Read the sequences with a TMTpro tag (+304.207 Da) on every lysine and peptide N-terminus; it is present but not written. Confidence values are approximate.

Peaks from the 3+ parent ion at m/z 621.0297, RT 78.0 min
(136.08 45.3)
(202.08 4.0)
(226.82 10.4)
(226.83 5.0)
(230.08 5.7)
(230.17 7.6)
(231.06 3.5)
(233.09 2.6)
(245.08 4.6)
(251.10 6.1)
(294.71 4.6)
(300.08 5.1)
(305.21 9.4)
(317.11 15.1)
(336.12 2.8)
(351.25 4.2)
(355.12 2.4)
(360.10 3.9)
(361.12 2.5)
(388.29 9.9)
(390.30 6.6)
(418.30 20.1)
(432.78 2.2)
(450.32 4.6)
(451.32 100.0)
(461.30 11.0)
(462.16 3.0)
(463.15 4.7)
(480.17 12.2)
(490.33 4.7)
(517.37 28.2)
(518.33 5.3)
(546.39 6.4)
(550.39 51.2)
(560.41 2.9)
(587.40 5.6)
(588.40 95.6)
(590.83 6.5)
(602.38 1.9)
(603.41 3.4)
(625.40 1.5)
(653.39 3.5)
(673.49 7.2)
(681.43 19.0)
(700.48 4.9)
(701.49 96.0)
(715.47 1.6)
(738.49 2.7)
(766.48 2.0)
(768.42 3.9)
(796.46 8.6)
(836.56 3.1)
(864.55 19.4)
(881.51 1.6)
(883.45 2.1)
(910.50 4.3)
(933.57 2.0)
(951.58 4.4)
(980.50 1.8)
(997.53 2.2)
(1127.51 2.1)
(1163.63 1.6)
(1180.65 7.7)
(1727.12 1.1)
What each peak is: 451.32 -> y1 +K, 550.39 -> y2 +V, 681.43 -> y3 +M, 796.46 -> y4 +D, 910.50 -> y5 +N, 997.53 -> y6 +S, 418.30 -> b1 +I, 517.37 -> b2 +V, 588.40 -> b3 +A, 701.49 -> b4 +I, 864.55 -> b5 +Y, 951.58 -> b6 +S, 1180.65 -> b8 +ND, 980.50 -> y6-NH3, 933.57 -> b6-H2O, 1163.63 -> b8-NH3, 390.30 -> a1, 560.41 -> a3, 673.49 -> a4, 836.56 -> a5, 202.08 -> int SN, 230.08 -> int ND, 233.09 -> int YS-H2O, 251.10 -> int YS, 317.11 -> int SND, 361.12 -> int NDM, 480.17 -> int YSND, 136.08 -> imm Y, 305.21 -> cleaved tag
Interpretation: IVAIYSNDMVK
Assignment confidence: 99%
Other possibilities: -
Molecular formula: C72[13C]14H143N15[15N]4O23S | Calculated monoisotopic mass: 1860.0676 Da | Precursor mass error: -0.2 ppm | Bond coverage: 10 of 10 | Protein match: Bdellovibrio beta-sandwich domain-containing protein (Bd1044, Q6MP24) | Residues: 278-288 | Organism: Bdellovibrio bacteriovorus | Residues the ladder does not order: none

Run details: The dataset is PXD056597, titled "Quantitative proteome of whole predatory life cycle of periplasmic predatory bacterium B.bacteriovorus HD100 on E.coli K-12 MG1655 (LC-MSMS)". Origin (species): Bdellovibrio bacteriovorus HD100. Digestion enzyme: trypsin. Note that the instrument was Orbitrap Fusion Lumos.